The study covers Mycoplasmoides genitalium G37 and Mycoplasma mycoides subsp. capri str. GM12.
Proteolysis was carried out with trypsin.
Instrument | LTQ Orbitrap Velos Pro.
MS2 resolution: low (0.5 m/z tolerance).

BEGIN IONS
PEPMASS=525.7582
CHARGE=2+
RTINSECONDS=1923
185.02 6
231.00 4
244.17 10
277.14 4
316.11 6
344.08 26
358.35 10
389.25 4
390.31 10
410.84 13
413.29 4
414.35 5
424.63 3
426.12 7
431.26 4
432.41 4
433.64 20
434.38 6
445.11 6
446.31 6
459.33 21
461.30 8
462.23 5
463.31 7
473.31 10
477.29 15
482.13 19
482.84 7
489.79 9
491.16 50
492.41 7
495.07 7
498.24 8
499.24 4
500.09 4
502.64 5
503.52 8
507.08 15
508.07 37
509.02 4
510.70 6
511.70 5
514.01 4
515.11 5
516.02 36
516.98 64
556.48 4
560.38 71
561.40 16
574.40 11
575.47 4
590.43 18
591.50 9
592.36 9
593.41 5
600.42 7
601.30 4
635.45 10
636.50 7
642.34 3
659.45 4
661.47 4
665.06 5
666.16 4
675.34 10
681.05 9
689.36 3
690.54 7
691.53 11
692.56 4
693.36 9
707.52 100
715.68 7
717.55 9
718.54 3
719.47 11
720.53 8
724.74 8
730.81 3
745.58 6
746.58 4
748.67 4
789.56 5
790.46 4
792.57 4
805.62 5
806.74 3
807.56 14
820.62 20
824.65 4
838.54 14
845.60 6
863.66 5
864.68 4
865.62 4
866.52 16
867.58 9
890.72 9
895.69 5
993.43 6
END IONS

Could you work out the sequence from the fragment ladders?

The neutral mass is 1049.502 Da for the 2+ precursor at m/z 525.7582.

y series, reading in from the C-terminus, initial value water plus a proton (19.018):
y2 244.17: +225.15 = perhaps K/Q + P (order unknown)
y3 358.35: +114.18 = N
y4 459.33: +100.98 = T
y5 560.38: +101.05 = T
y6 707.52: +147.14 = F
y7 820.62: +113.10 = L/I
Gap from the last y ion to MH+: 229.89 = perhaps D + D, or E + T, or M + V (order unknown)

Reading from the N-terminal end, the b series starts at a proton (1.007):
b2 231.00: +229.99 = perhaps D + D, or E + T, or M + V (order unknown)
b3 344.08: +113.08 = L/I
b4 491.16: +147.08 = F
b5 592.36: +101.20 = T
b6 693.36: +101.00 = T
b7 807.56: +114.20 = N
Final b -> MH+ less water: 224.94 = perhaps K/Q + P (order unknown)

What the steps support is {229.99}LFTTN{225.15}; they leave the rest open. Read L as L or I.

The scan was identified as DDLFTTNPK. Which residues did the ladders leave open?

- DD: calculated 230.054, observed 229.99
- PK: calculated 225.148, observed 225.15
Calculated mass 1049.503 Da; observed 1049.502 Da.

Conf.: 99%
Peaks accounted for: y2 244.17; y3 358.35; y4 459.33; y5 560.38; y6 707.52; y7 820.62; y7^2 410.84; b2 231.00; b3 344.08; b4 491.16; b5 592.36; b6 693.36; b7 807.56; b4-H2O 473.31; b5-H2O 574.40; b6-H2O 675.34; precursor-H2O^2 516.98; y5 13C 561.40; b5-H2O 13C 575.47